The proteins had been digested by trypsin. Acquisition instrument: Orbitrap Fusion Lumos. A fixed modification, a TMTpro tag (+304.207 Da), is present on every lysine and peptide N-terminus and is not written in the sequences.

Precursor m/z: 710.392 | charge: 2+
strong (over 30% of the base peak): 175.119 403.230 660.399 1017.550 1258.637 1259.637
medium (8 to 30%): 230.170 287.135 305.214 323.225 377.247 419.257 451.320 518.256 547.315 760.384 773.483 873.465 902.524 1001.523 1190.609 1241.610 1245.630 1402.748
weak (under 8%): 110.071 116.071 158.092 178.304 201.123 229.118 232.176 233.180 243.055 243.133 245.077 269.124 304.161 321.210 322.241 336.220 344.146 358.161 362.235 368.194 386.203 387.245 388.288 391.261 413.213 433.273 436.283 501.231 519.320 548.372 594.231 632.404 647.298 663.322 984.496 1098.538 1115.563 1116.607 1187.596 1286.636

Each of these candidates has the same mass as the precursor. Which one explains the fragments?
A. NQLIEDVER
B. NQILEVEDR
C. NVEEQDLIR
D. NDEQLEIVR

A, peptide NQLIEDVER. b and y ions matched to peaks: 14 for A, 11 for B, 3 for C and 4 for D.

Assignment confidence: 0.99
Assignments: 158.092 = y1-NH3; 175.119 = y1; 201.123 = internal-VE-CO; 229.118 = internal-VE; 243.133 = internal-IE; 245.077 = internal-ED; 287.135 = y2-NH3; 304.161 = y2; 305.214 = cleaved tag; 344.146 = internal-EDV; 358.161 = internal-IED; 386.203 = y3-NH3; 391.261 = a1; 403.230 = y3; 419.257 = b1; 501.231 = y4-NH3; 518.256 = y4; 519.320 = a2; 547.315 = b2; 632.404 = a3; 647.298 = y5; 660.399 = b3; 760.384 = y6; 773.483 = b4; 873.465 = y7; 902.524 = b5; 984.496 = y8-NH3; 1001.523 = y8; 1017.550 = b6